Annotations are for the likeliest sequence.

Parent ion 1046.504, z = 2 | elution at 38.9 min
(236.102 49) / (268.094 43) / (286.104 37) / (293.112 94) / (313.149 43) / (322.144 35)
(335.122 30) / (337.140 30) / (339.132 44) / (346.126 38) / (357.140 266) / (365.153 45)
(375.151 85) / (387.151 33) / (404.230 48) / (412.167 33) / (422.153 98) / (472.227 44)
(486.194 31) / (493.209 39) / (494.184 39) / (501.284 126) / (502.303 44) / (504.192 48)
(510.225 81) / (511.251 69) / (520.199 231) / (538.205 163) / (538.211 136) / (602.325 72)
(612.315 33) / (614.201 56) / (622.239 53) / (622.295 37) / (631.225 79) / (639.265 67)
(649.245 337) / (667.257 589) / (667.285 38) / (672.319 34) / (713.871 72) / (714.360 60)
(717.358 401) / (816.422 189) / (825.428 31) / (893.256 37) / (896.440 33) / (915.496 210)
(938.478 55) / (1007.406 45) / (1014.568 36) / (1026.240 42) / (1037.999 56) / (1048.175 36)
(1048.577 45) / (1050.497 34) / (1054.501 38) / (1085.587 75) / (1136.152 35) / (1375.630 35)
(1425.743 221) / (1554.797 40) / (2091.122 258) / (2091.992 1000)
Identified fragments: 404.230 = y3 +WAK; 501.284 = y4 +P; 602.325 = y5 +T; 717.358 = y6 +D; 816.422 = y7 +V; 915.496 = y8 +V; 1014.568 = y9 +V; 1085.587 = y10 +A; 1425.743 = y14; 1554.797 = y15 +E; 938.478 = y18^2 +SAY; 375.151 = b4; 538.211 = b5 +Y; 667.257 = b6 +E; 1007.406 = b10; 1375.630 = b14; 286.104 = b3-H2O; 357.140 = b4-H2O; 520.199 = b5-H2O; 649.245 = b6-H2O; 639.265 = a6; 1037.999 = precursor-NH3^2; 2091.992 = precursor; 293.112 = internal YE; 511.251 = internal PGDAAV
Top candidate: ESSAYEPGDAAVVVDTPWAK 99%
Mods: none; Molecular formula: C93H138N22O33; Monoisotopic mass: 2090.9797 Da; Bonds covered: 12 of 19; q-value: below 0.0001; Protein: Carbon-nitrogen hydrolase family protein (CCNA_00871, A0A0H3C805); Residues: 140-159; Taxon: Caulobacter vibrioides; Neutral mass: 2090.993 Da

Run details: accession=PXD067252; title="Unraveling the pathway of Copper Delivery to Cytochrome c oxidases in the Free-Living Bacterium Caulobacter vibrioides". Biological source: Caulobacter vibrioides NA1000. Proteins were proteolysed with trypsin. The experiment used timsTOF Pro as its mass spectrometer.